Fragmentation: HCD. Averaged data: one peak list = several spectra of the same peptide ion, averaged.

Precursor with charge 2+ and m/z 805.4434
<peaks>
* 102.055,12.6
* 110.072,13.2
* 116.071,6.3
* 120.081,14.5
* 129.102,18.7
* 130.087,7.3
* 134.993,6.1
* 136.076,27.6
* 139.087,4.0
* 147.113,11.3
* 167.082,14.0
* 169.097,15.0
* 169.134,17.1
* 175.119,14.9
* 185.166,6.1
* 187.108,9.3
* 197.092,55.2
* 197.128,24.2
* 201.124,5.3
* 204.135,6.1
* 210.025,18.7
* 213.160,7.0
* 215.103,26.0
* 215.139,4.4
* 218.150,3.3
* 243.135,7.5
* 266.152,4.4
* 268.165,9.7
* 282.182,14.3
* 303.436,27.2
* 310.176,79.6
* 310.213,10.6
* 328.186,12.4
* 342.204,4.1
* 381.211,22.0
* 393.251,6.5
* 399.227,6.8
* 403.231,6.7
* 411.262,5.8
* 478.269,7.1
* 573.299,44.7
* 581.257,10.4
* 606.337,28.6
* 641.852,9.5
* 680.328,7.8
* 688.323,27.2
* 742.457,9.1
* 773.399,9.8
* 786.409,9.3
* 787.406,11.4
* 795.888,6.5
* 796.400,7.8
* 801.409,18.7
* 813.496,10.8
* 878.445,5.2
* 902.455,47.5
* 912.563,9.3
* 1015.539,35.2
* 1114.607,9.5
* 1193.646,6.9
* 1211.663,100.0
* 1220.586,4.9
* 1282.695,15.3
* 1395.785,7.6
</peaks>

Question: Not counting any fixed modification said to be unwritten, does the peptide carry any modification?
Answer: Yes, modified as follows: acetylation on the N-terminus.

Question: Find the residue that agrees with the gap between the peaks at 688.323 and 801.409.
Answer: The two peaks differ by 113.086; this matches leucine or isoleucine (L/I), residue mass 113.084.

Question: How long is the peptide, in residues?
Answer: The peptide is 17 residues long.

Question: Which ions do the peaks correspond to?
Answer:
- 147.113: y1
- 204.135: y2
- 573.299: y7
- 688.323: y8
- 801.409: y9
- 902.455: y10
- 1015.539: y11
- 1114.607: y12
- 1211.663: y13
- 606.337: y13 2+
- 1282.695: y14
- 641.852: y14 2+
- 1395.785: y15
- 215.103: b2
- 328.186: b3
- 399.227: b4
- 129.102: y1-H2O
- 130.087: y1-NH3
- 1193.646: y13-H2O
- 197.092: b2-H2O
- 310.176: b3-H2O
- 381.211: b4-H2O
- 478.269: b5-H2O
- 116.071: a1
- 187.108: a2
- 169.097: int AP
- 169.134: int PV-CO
- 185.166: int VI-CO
- 197.128: int PV
- 213.160: int VI
- 215.139: int IT
- 268.165: int APV
- 282.182: int IAP
- 310.213: int PVI
- 411.262: int PVIT

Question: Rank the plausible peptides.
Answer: (ac)-TAIAPVITIDGPSGAGK (confident)